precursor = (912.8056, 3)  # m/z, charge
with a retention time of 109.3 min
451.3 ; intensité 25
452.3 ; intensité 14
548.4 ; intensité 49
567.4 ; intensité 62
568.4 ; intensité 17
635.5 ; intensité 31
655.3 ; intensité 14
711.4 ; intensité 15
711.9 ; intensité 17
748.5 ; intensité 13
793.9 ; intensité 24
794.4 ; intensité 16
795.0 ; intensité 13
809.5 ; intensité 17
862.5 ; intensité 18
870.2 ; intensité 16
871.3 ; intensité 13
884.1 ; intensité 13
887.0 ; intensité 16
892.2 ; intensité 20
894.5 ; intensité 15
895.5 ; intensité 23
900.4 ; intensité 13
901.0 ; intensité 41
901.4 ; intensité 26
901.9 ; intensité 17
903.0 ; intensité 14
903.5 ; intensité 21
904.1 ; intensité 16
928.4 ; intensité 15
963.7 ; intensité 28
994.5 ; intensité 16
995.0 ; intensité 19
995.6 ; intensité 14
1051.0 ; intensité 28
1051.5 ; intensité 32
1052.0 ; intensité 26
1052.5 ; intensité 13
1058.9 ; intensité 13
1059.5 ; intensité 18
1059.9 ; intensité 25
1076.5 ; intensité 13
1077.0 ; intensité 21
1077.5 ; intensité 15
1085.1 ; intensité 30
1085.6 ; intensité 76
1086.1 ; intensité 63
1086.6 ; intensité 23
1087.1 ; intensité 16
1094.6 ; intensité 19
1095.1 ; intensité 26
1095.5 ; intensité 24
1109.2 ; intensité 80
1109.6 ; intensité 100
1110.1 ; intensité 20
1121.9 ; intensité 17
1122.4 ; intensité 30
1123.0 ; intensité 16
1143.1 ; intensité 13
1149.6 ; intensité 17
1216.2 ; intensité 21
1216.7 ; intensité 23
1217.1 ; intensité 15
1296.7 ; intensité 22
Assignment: [iTRAQ8plex]-FN[Deamidated]GGGHIN[Deamidated]HSIFWTNLSPK[iTRAQ8plex] (0.65); [iTRAQ8plex]-FN[Deamidated]GGGHINHSIFWTNLSPK[iTRAQ8plex] with an M+1 precursor (0.30)
Deamidation and a 13C precursor both add about 1 Da.
Source protein: Superoxide dismutase [Mn], mitochondrial (Sod2, P07895)
Neutral mass: 2735.395 Da
Fragment assignments for the leading candidate: 451.3 = y1, 548.4 = y2, 567.4 = b2, 568.4 = b2 M+1, 635.5 = y3, 748.5 = y4, 794.4 = b12++, 862.5 = y5, 963.7 = y6, 995.0 = b15++, 1051.5 = b16++, 1085.6 = y17++ or b8-H2O, 1095.1 = b17++, 1143.1 = y18++, 1149.6 = y7, 1296.7 = y8

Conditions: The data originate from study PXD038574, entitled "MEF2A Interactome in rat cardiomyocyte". Sampled organism(s): Rattus norvegicus. Sample conditions: strain: Sprague Dawley; material: primary neonatal cardiomyocytes; treatment: anti-Flag immunoprecipitation; medium: DMEM/F12 with 10% fetal bovine serum; mixed conditions: 3 Flag-MEF2A transfected and 3 non-transfected control IPs. Proteins were digested with trypsin. Instrument: Orbitrap Fusion; fragmentation: CID. Fragments were measured at unit resolution, so match them within 0.5 m/z.